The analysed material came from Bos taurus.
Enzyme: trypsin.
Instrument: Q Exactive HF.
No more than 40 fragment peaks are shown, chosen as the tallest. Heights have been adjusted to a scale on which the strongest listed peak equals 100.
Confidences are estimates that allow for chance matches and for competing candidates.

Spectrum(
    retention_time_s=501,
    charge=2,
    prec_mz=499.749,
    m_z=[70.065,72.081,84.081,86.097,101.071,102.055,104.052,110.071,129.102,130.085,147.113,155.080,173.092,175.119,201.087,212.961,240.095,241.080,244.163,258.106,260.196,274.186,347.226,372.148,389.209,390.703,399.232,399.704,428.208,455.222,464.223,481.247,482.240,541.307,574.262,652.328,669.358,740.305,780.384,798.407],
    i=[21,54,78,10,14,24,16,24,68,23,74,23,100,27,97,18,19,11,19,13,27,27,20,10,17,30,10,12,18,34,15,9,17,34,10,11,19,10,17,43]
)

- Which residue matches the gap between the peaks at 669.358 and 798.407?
  The observed gap, 129.049, agrees with the residue mass of glutamate (E), 129.043.

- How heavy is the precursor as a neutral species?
  Neutral mass: 997.483 Da; formula: (m/z − 1.00728) × 2.

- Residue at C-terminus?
  That is lysine (K).

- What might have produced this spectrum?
  AEEQGHSLK (confidence 0.99)

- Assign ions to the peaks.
  173.092 is a2; 201.087 is b2; 84.081 is Imm-K-NH3; 147.113 is y1; 129.102 is y1-H2O; 798.407 is y7; 541.307 is y5; 455.222 is y8-H2O++; 390.703 is y7-H2O++; 260.196 is y2; 102.055 is Imm-E; 110.071 is Imm-H; 130.085 is y1-NH3; 347.226 is y3; 240.095 is int(EQ-H2O); 669.358 is y6; 464.223 is y8++; 101.071 is Imm-Q; 258.106 is int(EQ); 399.704 is y7++; 652.328 is y6-NH3; 86.097 is Imm-L/I

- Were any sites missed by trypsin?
  No site was missed.

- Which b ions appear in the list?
  b2.